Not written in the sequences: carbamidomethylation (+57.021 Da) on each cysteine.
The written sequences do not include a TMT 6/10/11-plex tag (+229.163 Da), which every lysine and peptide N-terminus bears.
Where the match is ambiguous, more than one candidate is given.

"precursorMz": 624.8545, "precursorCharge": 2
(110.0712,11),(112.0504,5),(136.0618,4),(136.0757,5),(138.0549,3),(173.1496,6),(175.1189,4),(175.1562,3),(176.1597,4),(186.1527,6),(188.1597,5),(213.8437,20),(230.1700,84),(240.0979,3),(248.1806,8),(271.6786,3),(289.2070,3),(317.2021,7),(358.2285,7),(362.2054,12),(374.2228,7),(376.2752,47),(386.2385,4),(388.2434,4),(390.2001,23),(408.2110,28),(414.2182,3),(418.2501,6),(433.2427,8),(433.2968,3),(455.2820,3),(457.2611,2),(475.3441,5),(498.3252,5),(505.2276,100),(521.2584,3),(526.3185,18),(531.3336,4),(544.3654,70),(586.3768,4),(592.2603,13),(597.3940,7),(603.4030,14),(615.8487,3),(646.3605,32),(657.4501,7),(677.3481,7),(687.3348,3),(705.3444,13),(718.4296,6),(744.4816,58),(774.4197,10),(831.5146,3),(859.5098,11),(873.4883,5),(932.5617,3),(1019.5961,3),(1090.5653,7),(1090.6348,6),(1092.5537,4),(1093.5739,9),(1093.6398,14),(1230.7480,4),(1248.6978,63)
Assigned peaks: 376.28 = y1, 544.37 = y3, 657.45 = y4, 744.48 = y5, 859.51 = y6, 390.20 = b1, 505.23 = b2, 592.26 = b3, 705.34 = b4, 687.33 = b4-H2O, 362.21 = a1, 677.35 = a4, 615.85 = precursor-H2O++, 1248.70 = precursor, 230.17 = intact tag
Peptide candidates:
1. CN(deam)SLPAK [0.98]
Elemental formula: C48[13C]8H95N11[15N]2O16S; Share of listed intensity explained: 60%; Bond coverage: 5 of 6; Precursor neutral mass: 1247.694 Da; Stretches of unproven order: P5-A6

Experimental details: Species: Homo sapiens. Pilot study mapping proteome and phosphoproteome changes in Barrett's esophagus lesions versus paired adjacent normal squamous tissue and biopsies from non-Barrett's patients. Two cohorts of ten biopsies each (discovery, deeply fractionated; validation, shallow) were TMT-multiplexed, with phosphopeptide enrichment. Proteins were cut into peptides with trypsin. Note that the instrument was Q Exactive HF-X. These are deconvoluted peaks, so an ion of higher charge, the precursor included, can appear at its 1+ m/z.